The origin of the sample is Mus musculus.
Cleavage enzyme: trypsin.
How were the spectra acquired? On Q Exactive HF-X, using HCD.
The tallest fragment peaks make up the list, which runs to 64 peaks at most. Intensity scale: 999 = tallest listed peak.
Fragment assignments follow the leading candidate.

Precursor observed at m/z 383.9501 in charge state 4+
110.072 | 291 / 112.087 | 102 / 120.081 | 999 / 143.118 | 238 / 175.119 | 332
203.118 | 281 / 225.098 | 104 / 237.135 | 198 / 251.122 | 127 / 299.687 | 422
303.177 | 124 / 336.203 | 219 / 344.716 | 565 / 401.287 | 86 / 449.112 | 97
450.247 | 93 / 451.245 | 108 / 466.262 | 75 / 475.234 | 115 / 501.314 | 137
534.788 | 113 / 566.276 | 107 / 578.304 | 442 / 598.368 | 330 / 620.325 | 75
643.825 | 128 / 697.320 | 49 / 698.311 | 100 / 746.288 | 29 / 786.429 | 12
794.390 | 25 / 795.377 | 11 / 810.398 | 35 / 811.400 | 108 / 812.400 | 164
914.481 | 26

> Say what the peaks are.
175.119 [y1], 344.716 [y5(2+)], 466.262 [y7(2+)], 534.788 [y8(2+)], 578.304 [y9(2+)], 643.825 [y10(2+)], 336.203 [y5-NH3(2+)], 786.429 [y6-NH3], 914.481 [y7-NH3], 225.098 [internal SH], 110.072 [Imm-H], 112.087 [Imm-R-NH3], 120.081 [Imm-F]

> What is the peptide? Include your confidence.
VFMSHQDLRFPR
Match confidence: 99%

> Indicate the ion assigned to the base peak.
You are looking at Imm-F at m/z 120.081, which corresponds to the immonium ion of phenylalanine.

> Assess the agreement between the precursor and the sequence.
The calculated m/z comes out at 383.9502, for an error of -0.3 ppm.

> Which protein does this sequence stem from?
Histone-lysine N-methyltransferase EHMT1 (Ehmt1, Q5DW34), residues 1210 to 1221.